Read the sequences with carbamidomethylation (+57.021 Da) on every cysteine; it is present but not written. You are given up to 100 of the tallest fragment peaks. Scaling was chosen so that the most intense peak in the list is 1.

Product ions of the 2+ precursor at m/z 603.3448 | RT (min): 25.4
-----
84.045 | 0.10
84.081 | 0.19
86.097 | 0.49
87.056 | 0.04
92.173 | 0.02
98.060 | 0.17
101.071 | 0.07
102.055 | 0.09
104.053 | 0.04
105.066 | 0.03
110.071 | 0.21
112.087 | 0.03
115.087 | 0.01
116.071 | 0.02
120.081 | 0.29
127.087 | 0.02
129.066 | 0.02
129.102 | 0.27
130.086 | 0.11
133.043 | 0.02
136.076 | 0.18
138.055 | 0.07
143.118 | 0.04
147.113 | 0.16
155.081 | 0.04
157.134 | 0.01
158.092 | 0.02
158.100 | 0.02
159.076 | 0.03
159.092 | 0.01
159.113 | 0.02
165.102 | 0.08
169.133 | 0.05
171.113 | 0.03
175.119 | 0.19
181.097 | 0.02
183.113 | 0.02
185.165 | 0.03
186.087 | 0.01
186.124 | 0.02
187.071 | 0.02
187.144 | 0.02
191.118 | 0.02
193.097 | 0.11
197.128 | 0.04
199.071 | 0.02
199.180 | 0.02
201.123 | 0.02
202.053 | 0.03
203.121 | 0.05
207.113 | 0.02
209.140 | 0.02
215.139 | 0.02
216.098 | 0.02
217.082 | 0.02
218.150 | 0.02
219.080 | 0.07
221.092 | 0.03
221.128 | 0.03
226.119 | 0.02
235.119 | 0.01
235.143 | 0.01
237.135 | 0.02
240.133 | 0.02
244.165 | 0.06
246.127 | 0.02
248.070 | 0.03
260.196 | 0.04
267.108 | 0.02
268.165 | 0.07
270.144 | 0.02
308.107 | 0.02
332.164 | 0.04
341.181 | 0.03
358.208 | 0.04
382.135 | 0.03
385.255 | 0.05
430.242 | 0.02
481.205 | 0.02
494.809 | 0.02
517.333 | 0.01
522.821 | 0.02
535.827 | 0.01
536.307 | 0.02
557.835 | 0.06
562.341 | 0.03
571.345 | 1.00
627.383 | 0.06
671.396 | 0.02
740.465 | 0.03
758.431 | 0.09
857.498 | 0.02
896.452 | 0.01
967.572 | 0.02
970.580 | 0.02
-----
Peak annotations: 175.12 [y1 +R], 385.26 [y3 +PL], 219.08 [b2 +AM[Oxidation]], 332.16 [b3 +L], 158.09 [y1-NH3], 671.40 [y5-NH3], 758.43 [y6-NH3], 857.50 [y7-NH3], 970.58 [y8-NH3], 155.08 [b2-CH4SO], 268.17 [b3-CH4SO], 967.57 [b9-CH4SO], 571.35 [p-CH4SO(2+)], 86.10 [imm(L/I)], 104.05 [imm(M)], 112.09 [imm(R-NH3)], 120.08 [imm(F)]
Shortlist:
1. AM[Oxidation]LVSFRPLR (90%)
Molecular formula: C54H92N16O13S | Precursor mass error: -0.0 ppm | Source protein: Exported protein (VSAL_I1830, B6ENM2) | Protein positions: 337-346 | Organism: Aliivibrio salmonicida

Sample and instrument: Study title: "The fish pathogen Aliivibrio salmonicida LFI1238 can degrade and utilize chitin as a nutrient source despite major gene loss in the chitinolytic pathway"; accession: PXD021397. The sample was sourced from Aliivibrio salmonicida LFI1238. The protein sample was treated with trypsin for digestion. Spectra were recorded on Q Exactive using HCD fragmentation.